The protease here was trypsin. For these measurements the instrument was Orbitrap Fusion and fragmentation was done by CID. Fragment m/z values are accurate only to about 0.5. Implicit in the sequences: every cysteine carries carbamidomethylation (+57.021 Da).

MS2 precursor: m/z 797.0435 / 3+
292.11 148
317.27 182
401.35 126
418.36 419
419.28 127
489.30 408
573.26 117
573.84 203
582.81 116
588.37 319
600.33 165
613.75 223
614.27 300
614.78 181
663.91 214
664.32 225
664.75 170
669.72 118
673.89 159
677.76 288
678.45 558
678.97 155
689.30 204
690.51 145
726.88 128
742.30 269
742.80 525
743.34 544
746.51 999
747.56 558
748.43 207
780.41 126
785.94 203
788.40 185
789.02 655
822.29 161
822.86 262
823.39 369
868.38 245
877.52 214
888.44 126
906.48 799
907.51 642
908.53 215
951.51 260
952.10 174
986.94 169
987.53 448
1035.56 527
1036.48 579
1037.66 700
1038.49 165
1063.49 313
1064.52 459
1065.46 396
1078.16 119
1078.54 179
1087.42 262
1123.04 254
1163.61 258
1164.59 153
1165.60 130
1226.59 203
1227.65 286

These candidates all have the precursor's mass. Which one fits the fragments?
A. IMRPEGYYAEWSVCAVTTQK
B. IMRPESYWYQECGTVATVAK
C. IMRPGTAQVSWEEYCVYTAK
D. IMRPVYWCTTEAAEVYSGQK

Option: B; peptide: IMRPESYWYQECGTVATVAK.

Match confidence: firm, 99%
Fragment annotation:
y8 746.51
y9 906.48
y8 13C 747.56
y10 1035.56
b11++ 742.80
y4 418.36
y5 489.30
y6 588.37
b8 1063.49
b10++ 677.76
y11 1163.61
y12++ 664.32
b9++ 613.75
b7 877.52
y7 689.30
b9 1226.59
y3 317.27
b12++ 822.29
y11 13C 1164.59
y4 13C 419.28
y9-H2O 888.44